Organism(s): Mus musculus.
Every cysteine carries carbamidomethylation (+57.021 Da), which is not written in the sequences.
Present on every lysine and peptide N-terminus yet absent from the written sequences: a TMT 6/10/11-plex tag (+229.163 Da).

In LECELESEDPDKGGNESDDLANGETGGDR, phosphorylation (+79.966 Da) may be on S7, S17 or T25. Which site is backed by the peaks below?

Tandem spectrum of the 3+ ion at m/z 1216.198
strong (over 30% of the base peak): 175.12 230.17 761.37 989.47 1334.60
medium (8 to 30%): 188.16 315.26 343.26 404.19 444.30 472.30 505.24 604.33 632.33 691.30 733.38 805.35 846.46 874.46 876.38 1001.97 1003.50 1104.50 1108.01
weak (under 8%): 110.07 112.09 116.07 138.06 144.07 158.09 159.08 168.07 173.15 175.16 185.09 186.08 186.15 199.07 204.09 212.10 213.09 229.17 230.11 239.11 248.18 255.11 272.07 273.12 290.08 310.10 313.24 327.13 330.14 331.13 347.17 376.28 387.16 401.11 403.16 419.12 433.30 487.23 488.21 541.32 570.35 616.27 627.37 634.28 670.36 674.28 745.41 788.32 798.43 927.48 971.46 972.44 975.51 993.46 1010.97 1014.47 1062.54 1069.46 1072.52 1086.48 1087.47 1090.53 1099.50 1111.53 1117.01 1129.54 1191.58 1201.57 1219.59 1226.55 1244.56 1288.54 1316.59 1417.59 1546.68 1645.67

Evidence: y5 at 505.24, y7 at 691.30 and y10 at 989.47. Fits S17. Does not fit T25. Ion evidence (b7 at 1090.53, b9 at 1334.60 and b11 at 1546.68) fits S17, not S7. The site of modification is S17; the peptide is LECELESEDPDKGGNES(ph)DDLANGETGGDR.

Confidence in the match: 0.99
Explained peaks:
m/z 230.17: cleaved tag
m/z 761.37: b4
m/z 989.47: y10
m/z 175.12: y1
m/z 1334.60: b9
m/z 472.30: b2
m/z 343.26: b1
m/z 1003.50: b6
m/z 733.38: a4
m/z 315.26: a1
m/z 691.30: y7
m/z 874.46: b5
m/z 505.24: y5
m/z 1104.50: y11
m/z 632.33: b3
m/z 604.33: a3
m/z 876.38: y9
m/z 1108.01: y20-H3PO4++
m/z 444.30: a2
m/z 1001.97: y18-H3PO4++
m/z 404.19: y4
m/z 805.35: y8
m/z 846.46: a5
m/z 1090.53: b7
m/z 387.16: y4-NH3
m/z 158.09: y1-NH3
m/z 975.51: a6
m/z 290.08: int. EC
m/z 788.32: y8-NH3
m/z 488.21: y5-NH3
m/z 570.35: int. PDK
m/z 112.09: Imm-R-NH3
m/z 273.12: y2-NH3
m/z 1288.54: y13-H3PO4
m/z 1546.68: b11
m/z 1316.59: b9-H2O
m/z 972.44: y10-NH3
m/z 330.14: y3-NH3
m/z 272.07: int. EC-H2O
m/z 1087.47: y11-NH3
m/z 798.43: int. PDKGGN
m/z 1645.67: y17-H3PO4
m/z 331.13: int. TGGD
m/z 401.11: int. ECE-H2O
m/z 971.46: y10-H2O
m/z 1072.52: b7-H2O
m/z 634.28: y6
m/z 403.16: int. CEL
m/z 1086.48: y11-H2O
m/z 347.17: y3
m/z 627.37: int. PDKG
m/z 419.12: int. ECE
m/z 1062.54: a7
m/z 213.09: int. DP
m/z 616.27: y6-H2O
m/z 1201.57: b8-H2O
m/z 159.08: int. TG
m/z 487.23: y5-H2O
m/z 674.28: y7-NH3
m/z 185.09: int. DP-CO
m/z 1417.59: y14-H3PO4